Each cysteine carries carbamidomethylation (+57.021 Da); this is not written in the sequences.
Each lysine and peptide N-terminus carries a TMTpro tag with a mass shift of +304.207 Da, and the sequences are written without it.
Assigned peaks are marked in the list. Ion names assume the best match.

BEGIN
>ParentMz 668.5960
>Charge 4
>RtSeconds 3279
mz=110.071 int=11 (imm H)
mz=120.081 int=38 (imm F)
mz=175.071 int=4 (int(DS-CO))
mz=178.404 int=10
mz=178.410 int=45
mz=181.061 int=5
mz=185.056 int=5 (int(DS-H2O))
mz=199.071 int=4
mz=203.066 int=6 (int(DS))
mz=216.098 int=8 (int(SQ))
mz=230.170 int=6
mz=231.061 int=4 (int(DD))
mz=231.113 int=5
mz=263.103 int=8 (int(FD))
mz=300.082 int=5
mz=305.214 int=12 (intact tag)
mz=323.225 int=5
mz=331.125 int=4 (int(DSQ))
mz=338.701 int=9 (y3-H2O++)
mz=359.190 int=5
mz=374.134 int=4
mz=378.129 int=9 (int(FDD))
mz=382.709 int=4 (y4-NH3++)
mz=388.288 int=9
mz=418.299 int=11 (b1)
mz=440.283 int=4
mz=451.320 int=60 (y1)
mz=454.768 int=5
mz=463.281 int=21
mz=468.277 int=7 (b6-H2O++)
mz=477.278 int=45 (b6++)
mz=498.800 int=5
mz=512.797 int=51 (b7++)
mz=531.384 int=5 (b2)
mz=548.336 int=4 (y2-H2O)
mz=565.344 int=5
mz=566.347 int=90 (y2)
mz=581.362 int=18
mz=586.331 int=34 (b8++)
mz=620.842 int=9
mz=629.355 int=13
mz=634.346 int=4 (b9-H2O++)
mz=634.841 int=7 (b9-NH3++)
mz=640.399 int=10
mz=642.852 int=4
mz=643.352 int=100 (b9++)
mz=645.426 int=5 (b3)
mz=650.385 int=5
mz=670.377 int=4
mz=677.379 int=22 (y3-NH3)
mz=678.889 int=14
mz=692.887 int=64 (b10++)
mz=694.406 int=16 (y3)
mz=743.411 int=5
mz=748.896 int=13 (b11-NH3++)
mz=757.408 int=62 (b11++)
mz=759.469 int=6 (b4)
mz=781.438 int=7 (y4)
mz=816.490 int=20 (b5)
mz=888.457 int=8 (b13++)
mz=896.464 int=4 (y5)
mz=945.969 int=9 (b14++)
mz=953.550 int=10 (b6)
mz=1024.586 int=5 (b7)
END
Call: ILNNGHAFNVEFDDSQDK [0.99]
Molecular formula: C105[13C]14H181N27[15N]4O38
Error: +0.5 ppm
Intensity explained: 78%
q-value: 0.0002
Protein's organism: Homo sapiens
Neutral mass: 2670.355 Da

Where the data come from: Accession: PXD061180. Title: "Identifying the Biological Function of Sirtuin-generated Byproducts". Taxon: Homo sapiens. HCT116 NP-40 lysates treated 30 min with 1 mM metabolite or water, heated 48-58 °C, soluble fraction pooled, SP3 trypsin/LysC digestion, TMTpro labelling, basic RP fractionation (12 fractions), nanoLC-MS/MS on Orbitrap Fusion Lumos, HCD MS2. Protease for the digest: trypsin. The fragmentation method was HCD, and the measurements were made on Orbitrap Fusion Lumos.